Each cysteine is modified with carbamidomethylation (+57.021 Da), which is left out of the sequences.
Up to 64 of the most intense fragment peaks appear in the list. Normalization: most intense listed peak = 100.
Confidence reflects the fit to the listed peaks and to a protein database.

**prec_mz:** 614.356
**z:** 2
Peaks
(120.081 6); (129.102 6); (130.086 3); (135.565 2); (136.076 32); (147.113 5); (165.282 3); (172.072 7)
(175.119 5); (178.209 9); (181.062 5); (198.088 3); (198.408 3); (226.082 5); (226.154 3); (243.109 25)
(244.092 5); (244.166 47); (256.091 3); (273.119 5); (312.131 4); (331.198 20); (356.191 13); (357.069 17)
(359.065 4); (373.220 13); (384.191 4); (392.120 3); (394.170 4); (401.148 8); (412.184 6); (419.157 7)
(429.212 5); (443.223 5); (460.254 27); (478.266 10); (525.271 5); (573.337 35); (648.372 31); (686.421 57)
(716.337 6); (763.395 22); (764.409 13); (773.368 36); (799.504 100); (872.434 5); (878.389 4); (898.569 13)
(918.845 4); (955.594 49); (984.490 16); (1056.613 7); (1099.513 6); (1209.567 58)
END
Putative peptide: NGTGVIILSPTR [99%]
Mods: none; Formula: C53H94N16O17; Monoisotopic mass: 1226.6983 Da; Bond coverage: 9 of 11; Precursor neutral mass: 1226.697 Da
Annotation:
mz,ion
175.119,y1 +R
373.220,y3 +PT
460.254,y4 +S
573.337,y5 +L
686.421,y6 +I
799.504,y7 +I
898.569,y8 +V
955.594,y9 +G
172.072,b2 +NG
273.119,b3 +T
429.212,b5 +GV
356.191,y3-NH3
443.223,y4-NH3
256.091,b3-NH3
312.131,b4-H2O
412.184,b5-NH3
525.271,b6-NH3

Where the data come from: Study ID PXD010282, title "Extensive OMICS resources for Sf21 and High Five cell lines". The study covers Spodoptera frugiperda and Trichoplusia ni. Experimental condition: strain: High Five; material: cells; extract: tryptic peptides, high pH reversed-phase prefractionated; method: MaxQuant Andromeda peak list, HCD FTMS. Digestion of the proteins employed trypsin. Multiply charged fragments may be listed at their singly charged m/z, since the data were charge-deconvoluted.